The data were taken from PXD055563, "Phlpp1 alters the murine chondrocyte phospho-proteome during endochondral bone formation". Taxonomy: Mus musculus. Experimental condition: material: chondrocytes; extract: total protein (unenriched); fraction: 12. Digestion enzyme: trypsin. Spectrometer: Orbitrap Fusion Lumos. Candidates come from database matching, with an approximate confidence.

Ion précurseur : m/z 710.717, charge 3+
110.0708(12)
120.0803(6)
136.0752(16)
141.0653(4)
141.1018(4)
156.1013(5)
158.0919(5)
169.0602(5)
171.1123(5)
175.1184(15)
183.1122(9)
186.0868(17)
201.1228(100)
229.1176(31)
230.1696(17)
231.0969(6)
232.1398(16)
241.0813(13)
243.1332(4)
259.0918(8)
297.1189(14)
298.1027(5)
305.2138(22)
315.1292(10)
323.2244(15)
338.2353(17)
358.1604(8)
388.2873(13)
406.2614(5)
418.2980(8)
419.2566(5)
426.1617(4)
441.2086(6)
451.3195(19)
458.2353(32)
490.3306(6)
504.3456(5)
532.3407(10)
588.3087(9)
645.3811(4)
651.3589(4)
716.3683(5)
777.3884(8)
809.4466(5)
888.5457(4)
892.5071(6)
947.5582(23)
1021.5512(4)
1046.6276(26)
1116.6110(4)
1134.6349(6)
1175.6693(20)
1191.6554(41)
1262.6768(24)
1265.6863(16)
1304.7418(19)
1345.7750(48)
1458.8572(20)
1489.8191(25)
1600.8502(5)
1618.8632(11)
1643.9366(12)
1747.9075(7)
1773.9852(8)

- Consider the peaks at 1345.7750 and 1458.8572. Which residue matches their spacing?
  Gap 113.0822: leucine or isoleucine (L/I), residue mass 113.0841.

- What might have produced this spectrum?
  DLEEGQLGLEVGK[TMTpro]PEGR
P(correct): 99%
Other candidates: none

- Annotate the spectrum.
  y1-NH3 at 158.0919 | internal LG at 171.1123 | y1 at 175.1184 | internal GQ at 186.0868 | a2 at 201.1228 | b2 at 229.1176 | internal EE-CO at 231.0969 | y2 at 232.1398 | internal EE-H2O at 241.0813 | internal LE at 243.1332 | internal EE at 259.0918 | internal EGQ-H2O at 297.1189 | cleaved tag at 305.2138 | internal EGQ at 315.1292 | b3 at 358.1604 | y4-NH3 at 441.2086 | y4 at 458.2353 | internal GK[TMTpro] at 490.3306 | y6 at 947.5582 | y7 at 1046.6276 | y8 at 1175.6693 | y10 at 1345.7750 | y11 at 1458.8572 | y13 at 1643.9366

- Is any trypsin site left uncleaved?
  No missed cleavages.

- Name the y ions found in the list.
  y1, y2, y4, y6, y7, y8, y10, y11 and y13.